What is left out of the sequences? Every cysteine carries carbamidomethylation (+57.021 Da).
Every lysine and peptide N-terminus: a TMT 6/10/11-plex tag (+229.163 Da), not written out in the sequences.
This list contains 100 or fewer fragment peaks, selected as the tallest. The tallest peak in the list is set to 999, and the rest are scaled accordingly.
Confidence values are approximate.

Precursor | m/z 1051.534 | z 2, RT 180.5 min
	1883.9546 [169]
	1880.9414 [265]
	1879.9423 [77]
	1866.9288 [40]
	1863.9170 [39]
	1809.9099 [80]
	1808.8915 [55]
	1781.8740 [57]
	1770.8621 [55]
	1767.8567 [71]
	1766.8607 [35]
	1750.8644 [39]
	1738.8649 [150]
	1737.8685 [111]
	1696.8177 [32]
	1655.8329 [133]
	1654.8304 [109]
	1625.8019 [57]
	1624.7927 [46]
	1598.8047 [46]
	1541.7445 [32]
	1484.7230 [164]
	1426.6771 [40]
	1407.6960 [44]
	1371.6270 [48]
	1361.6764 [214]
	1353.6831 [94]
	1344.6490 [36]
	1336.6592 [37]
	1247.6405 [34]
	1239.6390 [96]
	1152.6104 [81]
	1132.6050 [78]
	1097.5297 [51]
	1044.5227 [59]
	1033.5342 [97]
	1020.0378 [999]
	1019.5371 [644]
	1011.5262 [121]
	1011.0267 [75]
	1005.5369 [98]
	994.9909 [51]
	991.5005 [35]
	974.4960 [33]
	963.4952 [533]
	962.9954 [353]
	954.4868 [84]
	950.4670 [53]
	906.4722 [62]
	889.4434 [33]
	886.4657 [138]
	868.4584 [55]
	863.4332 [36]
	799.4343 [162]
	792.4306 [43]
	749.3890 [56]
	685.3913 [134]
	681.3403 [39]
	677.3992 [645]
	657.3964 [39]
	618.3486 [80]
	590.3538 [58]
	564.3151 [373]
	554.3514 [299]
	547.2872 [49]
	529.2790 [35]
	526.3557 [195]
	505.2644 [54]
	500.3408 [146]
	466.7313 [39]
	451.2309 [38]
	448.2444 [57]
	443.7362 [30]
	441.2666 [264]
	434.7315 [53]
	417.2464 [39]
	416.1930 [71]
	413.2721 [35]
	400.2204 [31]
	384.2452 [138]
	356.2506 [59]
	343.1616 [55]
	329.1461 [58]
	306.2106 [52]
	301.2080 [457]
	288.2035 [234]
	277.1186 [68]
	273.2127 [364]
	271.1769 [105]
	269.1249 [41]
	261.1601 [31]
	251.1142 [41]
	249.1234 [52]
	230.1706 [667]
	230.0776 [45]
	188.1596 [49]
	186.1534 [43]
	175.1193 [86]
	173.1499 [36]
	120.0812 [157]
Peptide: AM[Oxidation]GIMNSFVNDIFERI [0.99]
Calculated mass: 2101.0539 Da
Share of listed intensity explained: 66%
Cleavages seen: 14 of 15
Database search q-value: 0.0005
Precursor neutral mass: 2101.053 Da
Cleavage: one end was not made by the enzyme
Marked peaks: y2 at 288.2035, y3 at 417.2464, y4 at 564.3151, y5 at 677.3992, y6 at 792.4306, y7 at 906.4722, y8 at 1005.5369, y9 at 1152.6104, y10 at 1239.6390, y11 at 1353.6831, y12 at 1484.7230, y14 at 1654.8304, b1 at 301.2080, b2 at 448.2444, b3 at 505.2644, b4 at 618.3486, b5 at 749.3890, b6 at 863.4332, b7 at 950.4670, b8 at 1097.5297, y2-17 at 271.1769, y3-17 at 400.2204, y4-17 at 547.2872, y7-17 at 889.4434, y11-17 at 1336.6592, y15-64 at 1737.8685, b2-64 at 384.2452, b3-64 at 441.2666, b4-64 at 554.3514, b5-64 at 685.3913, b6-64 at 799.4343, b7-64 at 886.4657, b8-64 at 1033.5342, b9-64 at 1132.6050, b11-64 at 1361.6764, b14-64 at 1750.8644, a1 at 273.2127, a4 at 590.3538, precursor-64(2+) at 1019.5371, int. VND at 329.1461, int. NDI at 343.1616, imm. F at 120.0812, whole tag at 230.1706, precursor-64(2+) M+1 at 1020.0378, y14 M+1 at 1655.8329, y15-64 M+1 at 1738.8649

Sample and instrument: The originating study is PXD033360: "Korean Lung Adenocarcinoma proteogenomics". Sample: Homo sapiens. Conditions of this sample: material: lung tissue; clinical group: never-smoker lung adenocarcinoma without EGFR or ALK alteration; extract: tryptic peptides, high-pH reversed-phase fraction, global proteome; fraction: 12. Enzymatic digestion was performed using trypsin. Precursors were fragmented using HCD; instrument: Q Exactive.